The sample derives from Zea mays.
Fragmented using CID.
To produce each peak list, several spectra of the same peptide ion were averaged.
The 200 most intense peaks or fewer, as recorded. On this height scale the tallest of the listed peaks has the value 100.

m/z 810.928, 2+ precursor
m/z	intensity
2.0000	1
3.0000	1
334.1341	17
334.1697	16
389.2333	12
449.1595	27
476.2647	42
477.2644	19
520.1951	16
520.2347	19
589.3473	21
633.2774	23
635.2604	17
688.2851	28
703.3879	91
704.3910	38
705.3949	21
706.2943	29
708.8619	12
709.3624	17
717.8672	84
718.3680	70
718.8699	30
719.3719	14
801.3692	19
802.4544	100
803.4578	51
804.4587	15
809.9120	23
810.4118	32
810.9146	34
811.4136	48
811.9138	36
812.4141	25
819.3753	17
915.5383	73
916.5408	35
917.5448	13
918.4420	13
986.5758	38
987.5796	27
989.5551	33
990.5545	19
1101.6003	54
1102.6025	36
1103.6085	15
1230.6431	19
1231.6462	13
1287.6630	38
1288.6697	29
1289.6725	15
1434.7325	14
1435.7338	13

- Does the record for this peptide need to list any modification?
  No.

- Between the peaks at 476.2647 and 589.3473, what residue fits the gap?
  It works out to 113.0826, which fits leucine or isoleucine (L/I) (residue mass 113.0841).

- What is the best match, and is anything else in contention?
  SVFGEDALVNISIEK
Estimated confidence: high
Not ruled out: none close

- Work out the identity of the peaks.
  334.13 internal FGE; 334.17 b3; 389.23 y3; 449.16 internal FGED; 476.26 y4; 477.26 y4 M+1; 520.23 b5; 589.35 y5; 635.26 b6; 688.29 b7-18; 703.39 y6; 704.39 y6 M+1; 705.39 y6 M+2; 706.29 b7; 708.86 y13-18^2+; 709.36 y13-18^2+ M+1; 717.87 y13^2+; 718.37 y13^2+ M+1; 718.87 y13^2+ M+2; 719.37 y13^2+ M+3; 801.37 b8-18; 802.45 y7; 803.46 y7 M+1; 804.46 y7 M+2; 810.91 parent^2+; 811.41 parent^2+ M+1; 811.91 parent^2+ M+2; 812.41 parent^2+ M+3; 819.38 b8; 915.54 y8; 916.54 y8 M+1; 917.54 y8 M+2; 918.44 b9; 986.58 y9; 987.58 y9 M+1; 1101.60 y10; 1102.60 y10 M+1; 1103.61 y10 M+2; 1230.64 y11; 1231.65 y11 M+1; 1287.66 y12; 1288.67 y12 M+1; 1289.67 y12 M+2; 1434.73 y13; 1435.73 y13 M+1

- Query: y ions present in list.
  y3, y4, y5, y6, y7, y8, y9, y10, y11, y12 and y13.